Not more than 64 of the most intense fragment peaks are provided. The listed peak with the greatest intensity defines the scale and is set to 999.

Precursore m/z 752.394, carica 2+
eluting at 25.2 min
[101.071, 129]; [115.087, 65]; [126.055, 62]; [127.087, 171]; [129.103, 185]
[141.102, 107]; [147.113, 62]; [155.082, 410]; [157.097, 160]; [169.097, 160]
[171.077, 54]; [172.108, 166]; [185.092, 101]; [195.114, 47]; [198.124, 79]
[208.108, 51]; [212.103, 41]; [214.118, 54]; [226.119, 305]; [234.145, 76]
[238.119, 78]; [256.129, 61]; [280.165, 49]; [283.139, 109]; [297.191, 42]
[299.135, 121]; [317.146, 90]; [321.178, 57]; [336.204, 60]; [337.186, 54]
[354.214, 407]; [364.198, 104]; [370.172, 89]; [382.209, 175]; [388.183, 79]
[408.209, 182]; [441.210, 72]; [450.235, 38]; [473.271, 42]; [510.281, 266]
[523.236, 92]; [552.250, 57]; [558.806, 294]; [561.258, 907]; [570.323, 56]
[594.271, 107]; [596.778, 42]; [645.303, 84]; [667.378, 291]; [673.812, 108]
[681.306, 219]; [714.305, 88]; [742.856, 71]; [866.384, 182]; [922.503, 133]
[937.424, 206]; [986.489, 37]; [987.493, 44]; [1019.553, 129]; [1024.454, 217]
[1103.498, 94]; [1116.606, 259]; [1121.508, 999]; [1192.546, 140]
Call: STQAPPPGTPPPQTK (0.99)
Mods: none
Calculated monoisotopic mass: 1502.7729 Da
Bonds covered: 8 of 14
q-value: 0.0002
Protein: NADH dehydrogenase [ubiquinone] flavoprotein 1, mitochondrial (ND-51, Q9VMI3)
Taxon: Drosophila melanogaster
Peptide ends: one end was not made by the enzyme
Residues the ladder does not order: S1-Q3, P7-T9, P12-T14
Ion assignments: 558.81 (y11^2), 667.38 (y6), 510.28 (y10^2), 1116.61 (y11), 129.10 (y1-H2O), 922.50 (y9), 101.07 (imm Q), 1019.55 (y10), 299.14 (b3-H2O), 317.15 (b3), 370.17 (b4-H2O), 388.18 (b4), 238.12 (int PGT-H2O), 147.11 (y1), 256.13 (int PGT), 570.32 (y5), 171.08 (b2-H2O), 473.27 (y4), 450.24 (int PPPGT)

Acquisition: Sampled organism(s): Drosophila melanogaster. The peptides result from digestion with trypsin. These are HCD spectra acquired on Q Exactive.